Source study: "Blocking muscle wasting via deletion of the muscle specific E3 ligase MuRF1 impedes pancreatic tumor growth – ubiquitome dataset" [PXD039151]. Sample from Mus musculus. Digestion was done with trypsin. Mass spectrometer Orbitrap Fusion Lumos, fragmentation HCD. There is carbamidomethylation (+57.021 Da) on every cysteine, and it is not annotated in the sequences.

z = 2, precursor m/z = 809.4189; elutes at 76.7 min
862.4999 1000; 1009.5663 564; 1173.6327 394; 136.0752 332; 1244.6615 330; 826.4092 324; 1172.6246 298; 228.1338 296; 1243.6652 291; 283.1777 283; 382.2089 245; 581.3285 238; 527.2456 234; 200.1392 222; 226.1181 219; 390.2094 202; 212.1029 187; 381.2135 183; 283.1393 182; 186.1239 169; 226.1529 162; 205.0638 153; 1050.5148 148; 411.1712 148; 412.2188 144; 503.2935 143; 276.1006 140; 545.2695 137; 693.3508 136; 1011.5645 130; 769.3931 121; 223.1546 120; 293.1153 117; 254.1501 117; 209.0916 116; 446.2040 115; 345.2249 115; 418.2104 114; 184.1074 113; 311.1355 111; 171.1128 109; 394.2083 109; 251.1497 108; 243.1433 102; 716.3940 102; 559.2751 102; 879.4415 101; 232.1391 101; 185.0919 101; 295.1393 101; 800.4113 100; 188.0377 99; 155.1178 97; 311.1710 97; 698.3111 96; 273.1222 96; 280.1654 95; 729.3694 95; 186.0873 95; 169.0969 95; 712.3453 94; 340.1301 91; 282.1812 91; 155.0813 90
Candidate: GLGM[+15.9949]AYFPAISLSFK (99%)
Modifications: oxidation on M4
Mass error: -2.5 ppm
Backbone bonds with an ion: 8 of 14
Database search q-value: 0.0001
From protein: E3 ubiquitin-protein ligase RNF123 (Rnf123, Q5XPI3)
Location: 228-242
Taxon: Mus musculus
Precursor neutral mass: 1616.823 Da
Order not shown by the fragments: G1-L2, P8-I10, S11-L12, S13-K15
Matched peaks: immonium Y 136.0752; b2 171.1128; a3 200.1392; b3 228.1338; internal-GM[+15.9949]A 276.1006; internal-PAI 282.1812; b4-CH4SO 311.1710; y3 381.2135; b5-CH4SO 382.2089; a5 418.2104; b5 446.2040; b6-CH4SO 545.2695; y5 581.3285; prec-H2O^2 800.4113; y8 862.4999; y9 1009.5663; y10 1172.6246; b12-CH4SO 1173.6327; y11 1243.6652; y11 M+1 1244.6615